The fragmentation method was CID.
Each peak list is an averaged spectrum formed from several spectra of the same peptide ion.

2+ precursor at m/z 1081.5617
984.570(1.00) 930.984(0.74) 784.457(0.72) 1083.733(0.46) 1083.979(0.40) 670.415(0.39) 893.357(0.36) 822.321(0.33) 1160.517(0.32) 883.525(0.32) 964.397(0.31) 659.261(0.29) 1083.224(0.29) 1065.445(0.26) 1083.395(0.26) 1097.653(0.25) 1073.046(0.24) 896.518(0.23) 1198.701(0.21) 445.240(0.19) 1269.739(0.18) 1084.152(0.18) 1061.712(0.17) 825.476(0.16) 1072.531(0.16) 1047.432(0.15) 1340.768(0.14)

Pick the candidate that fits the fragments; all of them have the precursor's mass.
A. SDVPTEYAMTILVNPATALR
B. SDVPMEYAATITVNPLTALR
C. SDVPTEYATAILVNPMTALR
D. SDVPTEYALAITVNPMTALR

Candidate B. Count of matched b and y ions: 1 for A, 14 for B, 3 for C and 1 for D.

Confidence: 99%
Fragment assignments: 984.570 is y9+; 930.984 is y17++; 784.457 is y7+; 670.415 is y6+; 893.357 is b8+; 822.321 is b7+; 1160.517 is b11-H2O+; 883.525 is y8+; 964.397 is b9+; 659.261 is b6+; 1065.445 is b10+; 1097.653 is y10+; 1198.701 is y11+; 1269.739 is y12+; 1047.432 is b10-H2O+; 1340.768 is y13+